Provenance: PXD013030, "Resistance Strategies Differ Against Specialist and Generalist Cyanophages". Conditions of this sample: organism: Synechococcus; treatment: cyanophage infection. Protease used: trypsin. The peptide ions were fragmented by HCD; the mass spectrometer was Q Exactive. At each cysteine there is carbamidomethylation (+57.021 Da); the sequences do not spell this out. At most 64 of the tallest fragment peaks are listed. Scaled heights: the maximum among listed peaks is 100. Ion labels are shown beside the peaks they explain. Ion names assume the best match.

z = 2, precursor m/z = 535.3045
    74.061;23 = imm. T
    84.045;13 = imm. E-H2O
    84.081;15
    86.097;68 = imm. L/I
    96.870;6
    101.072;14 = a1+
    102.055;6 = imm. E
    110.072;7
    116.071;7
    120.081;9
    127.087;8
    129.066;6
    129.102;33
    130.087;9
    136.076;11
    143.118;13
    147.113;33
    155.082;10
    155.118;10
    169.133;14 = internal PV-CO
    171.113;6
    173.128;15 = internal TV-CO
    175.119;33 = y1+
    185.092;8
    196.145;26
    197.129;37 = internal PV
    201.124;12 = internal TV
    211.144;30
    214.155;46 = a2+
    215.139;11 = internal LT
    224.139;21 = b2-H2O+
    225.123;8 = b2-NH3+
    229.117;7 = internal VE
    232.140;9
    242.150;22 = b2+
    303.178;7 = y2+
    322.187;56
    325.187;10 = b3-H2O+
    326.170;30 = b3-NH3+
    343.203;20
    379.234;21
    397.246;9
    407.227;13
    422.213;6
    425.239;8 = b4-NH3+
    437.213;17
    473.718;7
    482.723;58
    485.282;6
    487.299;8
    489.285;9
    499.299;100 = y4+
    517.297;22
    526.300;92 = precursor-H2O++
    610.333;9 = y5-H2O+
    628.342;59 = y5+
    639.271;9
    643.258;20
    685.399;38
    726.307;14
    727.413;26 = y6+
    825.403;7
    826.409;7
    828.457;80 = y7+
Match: QLTVEPVQR (very strong, 99%)
Modifications: none
Elemental formula: C46H80N14O15
Calculated mass: 1068.5928 Da
Error: +1.6 ppm
Bonds covered: 6 of 8
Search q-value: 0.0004
Precursor neutral mass: 1068.594 Da
Order taken from the database: Q1-L2, P6-V7